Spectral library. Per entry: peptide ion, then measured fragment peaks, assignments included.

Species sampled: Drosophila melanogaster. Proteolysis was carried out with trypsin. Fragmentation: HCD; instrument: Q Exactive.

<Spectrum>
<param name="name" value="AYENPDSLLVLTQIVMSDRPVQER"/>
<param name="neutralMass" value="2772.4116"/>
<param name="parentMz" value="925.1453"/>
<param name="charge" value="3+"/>
<mz>102.0552 110.0719 120.0807 129.1022 136.0755 169.1333 175.1188 183.1486 197.1280 201.1230 207.1125 213.0863 226.0823 229.1185 235.1072 244.0923 280.1656 282.1079 300.1191 364.1500 407.1558 413.2013 526.2850 628.3389 766.4207 779.9038 784.4411 836.4449 885.9792 886.4800 927.4545 942.5203 999.0639 999.5634 1042.5825 1100.0984 1148.6195 1205.6403 1261.6647 1270.1709</mz>
<RelativeIntensity>0.07 0.07 0.11 0.12 0.76 0.09 0.19 0.09 0.07 0.12 0.84 0.08 0.13 0.09 0.51 0.14 0.07 0.07 0.10 0.13 0.06 0.07 0.07 0.13 0.07 0.15 0.18 0.31 0.34 0.42 0.08 0.45 0.11 0.20 0.28 0.15 1.00 0.22 0.07 0.16</RelativeIntensity>
<assignment>"Imm-E" "" "" "" "Imm-Y" "int(PV-CO)" "y1" "" "int(PV)" "int(SL)" "a2" "int(PD)" "int(EN-H2O)" "" "b2" "int(EN)" "" "int(PDS-H2O)" "int(PDS)" "b3" "int(YEN)" "int(PDSL)" "int(PDSLL)" "y5" "" "y13(2+)" "y6" "y14(2+)" "y15(2+)" "y15(2+) 13C" "" "y16(2+)" "y17(2+)" "y17(2+) 13C" "y18(2+)" "y19(2+)" "y20(2+)" "y21(2+)" "" "y22(2+)"</assignment>
</Spectrum>
Reliability: 99%

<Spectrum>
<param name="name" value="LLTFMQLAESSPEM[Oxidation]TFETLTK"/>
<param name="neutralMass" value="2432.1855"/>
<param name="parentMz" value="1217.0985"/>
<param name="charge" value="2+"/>
<mz>101.0713 120.0810 136.0756 147.1122 199.1804 221.1279 227.1753 248.1600 249.1228 260.1065 298.1751 310.2123 328.2214 344.1969 373.1892 380.1620 407.1747 457.2805 462.2909 508.2209 591.3348 603.2928 606.3315 716.3740 734.3862 738.3975 829.4517 1148.5830 1212.5796 1213.5669 1235.6078 1299.5939 1322.6453 1386.6412 1387.6226 1515.6625 1522.7245 1523.7052 1586.7465 1587.7002</mz>
<RelativeIntensity>0.43 0.66 0.54 0.37 0.54 0.43 0.77 0.51 0.74 0.65 0.52 0.73 0.89 0.41 0.49 0.41 0.50 0.49 0.49 0.38 0.76 0.54 0.41 0.38 0.36 0.52 0.39 1.00 0.89 0.53 0.51 0.42 0.58 0.80 0.50 0.39 0.60 0.50 0.60 0.49</RelativeIntensity>
<assignment>"Imm-Q" "Imm-F" "" "y1" "a2" "int(TF-CO)" "b2" "y2" "int(TF)" "int(MQ)" "" "b3-H2O" "b3" "" "int(MQL)" "int(TFM)" "int(FMQ)" "b4-H2O" "y4" "int(TFMQ)" "y5" "" "b5" "b6-H2O" "b6" "y6" "b7-H2O" "y10-CH4SO" "y10" "" "y11-CH4SO" "y11" "y12-CH4SO" "y12" "" "y13" "y14-CH4SO" "" "" ""</assignment>
</Spectrum>
Reliability: 99%

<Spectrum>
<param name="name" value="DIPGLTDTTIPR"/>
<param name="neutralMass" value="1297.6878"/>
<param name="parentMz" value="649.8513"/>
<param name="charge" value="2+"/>
<mz>114.0917 129.1025 145.0972 147.1130 155.0816 159.1129 173.0923 173.1286 183.1494 187.1078 189.0871 201.1235 204.1344 211.1441 217.0820 268.1658 272.1722 286.1759 319.1613 330.1658 358.1800 432.2459 535.7960 573.2558 587.3509 618.3251 646.3253 678.3243 702.3780 734.8659 741.4257 803.4257 832.4147 861.4102 916.5103 973.5289 998.4677 1070.5854 1081.5070 1291.6481</mz>
<RelativeIntensity>0.08 0.09 0.04 0.05 0.15 1.00 0.06 0.06 0.10 0.23 0.08 0.13 0.23 0.06 0.25 0.06 0.06 0.04 0.14 0.05 0.05 0.04 0.09 0.04 0.09 0.05 0.11 0.14 0.06 0.04 0.05 0.13 0.04 0.03 0.04 0.10 0.06 0.06 0.05 0.04</RelativeIntensity>
<assignment>"" "" "" "" "" "" "" "" "" "" "" "a2" "" "" "" "" "y2" "" "" "" "" "" "y10(2+)" "" "y5" "" "" "" "y6" "" "" "y7" "" "" "y8" "y9" "" "y10" "" ""</assignment>
</Spectrum>
Reliability: 99%